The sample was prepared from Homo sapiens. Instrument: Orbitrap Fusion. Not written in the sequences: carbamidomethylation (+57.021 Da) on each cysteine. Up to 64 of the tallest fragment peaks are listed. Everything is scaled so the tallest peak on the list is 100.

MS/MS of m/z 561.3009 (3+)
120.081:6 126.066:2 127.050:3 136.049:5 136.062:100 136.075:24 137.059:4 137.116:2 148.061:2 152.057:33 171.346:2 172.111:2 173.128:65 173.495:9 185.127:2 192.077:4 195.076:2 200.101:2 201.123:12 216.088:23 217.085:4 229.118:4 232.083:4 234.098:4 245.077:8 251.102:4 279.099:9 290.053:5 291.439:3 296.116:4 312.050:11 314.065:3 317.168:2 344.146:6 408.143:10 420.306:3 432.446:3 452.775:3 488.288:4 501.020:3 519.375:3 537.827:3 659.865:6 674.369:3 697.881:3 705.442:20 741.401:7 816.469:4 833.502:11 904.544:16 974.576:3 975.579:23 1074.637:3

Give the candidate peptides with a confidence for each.
SLYDEVAAQGEVVR[Label:13C(6)15N(4)]K[Label:13C(6)15N(2)] (0.99)

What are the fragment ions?
173.13 (a2), 136.08 (Imm-Y), 975.58 (y9), 705.44 (y6), 904.54 (y8), 201.12 (b2), 833.50 (y7), 408.14 (int. YDE), 279.10 (int. YD), 245.08 (int. DE), 741.40 (y13^2), 659.87 (y12^2), 344.15 (int. DEV), 251.10 (int. YD-CO), 488.29 (y9^2), 229.12 (int. EV), 816.47 (y7-NH3), 217.09 (int. DE-CO), 537.83 (y10^2), 1074.64 (y10), 420.31 (y3), 452.78 (y8^2), 519.38 (y4), 200.10 (int. AQ), 137.12 (y1-H2O), 172.11 (int. AQ-CO)

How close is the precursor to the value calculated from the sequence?
Theory gives m/z 561.3007; the error is then +0.4 ppm.

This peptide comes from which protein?
Bifunctional glutamate/proline--tRNA ligase (EPRS1, P07814), residues 825 to 839.

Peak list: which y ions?
y3, y4, y6, y7, y8, y9, y10, y12 and y13.

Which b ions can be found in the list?
b2.